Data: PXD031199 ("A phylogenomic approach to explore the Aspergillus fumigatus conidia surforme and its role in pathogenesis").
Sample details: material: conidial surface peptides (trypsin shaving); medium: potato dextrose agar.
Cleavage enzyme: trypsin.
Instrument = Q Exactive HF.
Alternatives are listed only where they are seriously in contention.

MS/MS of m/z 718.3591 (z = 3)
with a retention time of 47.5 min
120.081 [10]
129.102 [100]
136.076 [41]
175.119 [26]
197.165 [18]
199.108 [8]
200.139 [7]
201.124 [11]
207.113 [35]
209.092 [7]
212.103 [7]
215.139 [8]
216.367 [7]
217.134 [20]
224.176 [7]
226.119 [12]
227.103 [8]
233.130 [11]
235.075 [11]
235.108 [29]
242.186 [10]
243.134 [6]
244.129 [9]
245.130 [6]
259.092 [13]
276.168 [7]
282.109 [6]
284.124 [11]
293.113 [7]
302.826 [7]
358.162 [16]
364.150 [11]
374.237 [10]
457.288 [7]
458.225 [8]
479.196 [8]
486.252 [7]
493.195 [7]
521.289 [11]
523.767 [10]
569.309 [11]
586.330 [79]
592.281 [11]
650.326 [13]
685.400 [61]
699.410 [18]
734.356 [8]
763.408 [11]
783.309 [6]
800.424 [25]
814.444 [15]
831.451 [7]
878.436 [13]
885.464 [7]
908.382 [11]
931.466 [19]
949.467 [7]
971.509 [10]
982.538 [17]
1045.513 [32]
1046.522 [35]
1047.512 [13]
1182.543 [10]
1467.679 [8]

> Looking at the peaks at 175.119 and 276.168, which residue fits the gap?
The spacing of 101.049 matches threonine (T), whose residue mass is 101.048.

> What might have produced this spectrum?
KLEDLSPSTHNMDVPNVTR, 0.99

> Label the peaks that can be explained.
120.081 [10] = unassigned
129.102 [100] = unassigned
136.076 [41] = unassigned
175.119 [26] = y(1)
197.165 [18] = unassigned
199.108 [8] = unassigned
200.139 [7] = unassigned
201.124 [11] = unassigned
207.113 [35] = unassigned
209.092 [7] = unassigned
212.103 [7] = unassigned
215.139 [8] = unassigned
216.367 [7] = unassigned
217.134 [20] = unassigned
224.176 [7] = b(2)-H2O
226.119 [12] = unassigned
227.103 [8] = unassigned
233.130 [11] = unassigned
235.075 [11] = unassigned
235.108 [29] = unassigned
242.186 [10] = b(2)
243.134 [6] = unassigned
244.129 [9] = unassigned
245.130 [6] = unassigned
259.092 [13] = unassigned
276.168 [7] = y(2)
282.109 [6] = unassigned
284.124 [11] = unassigned
293.113 [7] = unassigned
302.826 [7] = unassigned
358.162 [16] = int LED
364.150 [11] = unassigned
374.237 [10] = unassigned
457.288 [7] = unassigned
458.225 [8] = unassigned
479.196 [8] = unassigned
486.252 [7] = b(4)
493.195 [7] = unassigned
521.289 [11] = unassigned
523.767 [10] = unassigned
569.309 [11] = y(5)-NH3
586.330 [79] = y(5)
592.281 [11] = unassigned
650.326 [13] = unassigned
685.400 [61] = y(6)
699.410 [18] = unassigned
734.356 [8] = y(13)²⁺
763.408 [11] = unassigned
783.309 [6] = unassigned
800.424 [25] = y(7)
814.444 [15] = unassigned
831.451 [7] = unassigned
878.436 [13] = unassigned
885.464 [7] = unassigned
908.382 [11] = unassigned
931.466 [19] = y(8)
949.467 [7] = unassigned
971.509 [10] = b(9)
982.538 [17] = unassigned
1045.513 [32] = y(9)
1046.522 [35] = y(9) M+1
1047.512 [13] = unassigned
1182.543 [10] = unassigned
1467.679 [8] = unassigned
Likely co-fragmented peptide: DSPFSM(+15.99)ISNDPADIEAM(+15.99)KR [z=3] - 521.29 -> y(4) | 650.33 -> y(5) | 763.41 -> y(6) | 878.44 -> y(7)